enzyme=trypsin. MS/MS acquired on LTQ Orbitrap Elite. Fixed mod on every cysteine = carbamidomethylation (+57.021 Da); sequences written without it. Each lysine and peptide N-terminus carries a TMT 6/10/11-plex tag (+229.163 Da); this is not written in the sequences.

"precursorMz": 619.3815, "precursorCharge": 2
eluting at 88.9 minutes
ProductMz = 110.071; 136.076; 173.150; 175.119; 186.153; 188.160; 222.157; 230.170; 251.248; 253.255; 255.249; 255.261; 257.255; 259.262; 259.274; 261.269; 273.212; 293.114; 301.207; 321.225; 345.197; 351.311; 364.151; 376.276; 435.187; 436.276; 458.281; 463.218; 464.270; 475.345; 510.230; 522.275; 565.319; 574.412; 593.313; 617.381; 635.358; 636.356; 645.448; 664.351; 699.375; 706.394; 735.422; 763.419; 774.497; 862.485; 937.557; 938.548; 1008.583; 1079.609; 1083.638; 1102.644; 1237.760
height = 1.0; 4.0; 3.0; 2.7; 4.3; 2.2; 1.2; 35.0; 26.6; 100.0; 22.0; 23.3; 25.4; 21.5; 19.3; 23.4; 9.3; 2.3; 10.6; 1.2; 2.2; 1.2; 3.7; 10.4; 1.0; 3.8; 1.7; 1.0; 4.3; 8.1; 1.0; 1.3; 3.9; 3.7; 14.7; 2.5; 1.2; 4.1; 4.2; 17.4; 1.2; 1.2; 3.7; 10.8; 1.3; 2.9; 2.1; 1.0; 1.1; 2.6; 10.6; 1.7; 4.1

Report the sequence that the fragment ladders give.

The neutral mass calculated from the precursor m/z 619.3815 and charge 2+ is 1236.748 Da.

y ions in order from the C-terminus, measured from water plus a proton (19.018):
y1 376.276: +357.258 = K(+229.16)
y2 475.345: +99.069 = V
y3 574.412: +99.067 = V
y4 645.448: +71.036 = A
y5 774.497: +129.049 = E
y6 937.557: +163.060 = Y
End of the y ladder to MH+: 300.20 = A with the terminal +229.16

b ions, from the N-terminus, starting at a proton (1.007):
b1 301.207: +300.200 = A with the terminal +229.16
b2 464.270: +163.063 = Y
b3 593.313: +129.043 = E
b4 664.351: +71.038 = A
b5 763.419: +99.068 = V
b6 862.485: +99.066 = V
Mass difference, last b ion to MH+ minus H2O: 357.26 = K(+229.16)

The matching sequence is AYEAVVK, which has a calculated mass of 1236.748 Da.

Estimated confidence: 0.99
Peaks accounted for: intact tag at 230.170 | b4 at 664.351 | b3 at 593.313 | b5 at 763.419 | b1 at 301.207 | y1 at 376.276 | a1 at 273.212 | y2 at 475.345 | b2 at 464.270 | y4 at 645.448 | prec at 1237.760 | a4 at 636.356 | Imm-Y at 136.076 | a3 at 565.319 | a2 at 436.276 | y3 at 574.412 | internal-YEA at 364.151 | a5 at 735.422 | b6 at 862.485 | y6 at 937.557 | y5 at 774.497 | internal-YEAV at 463.218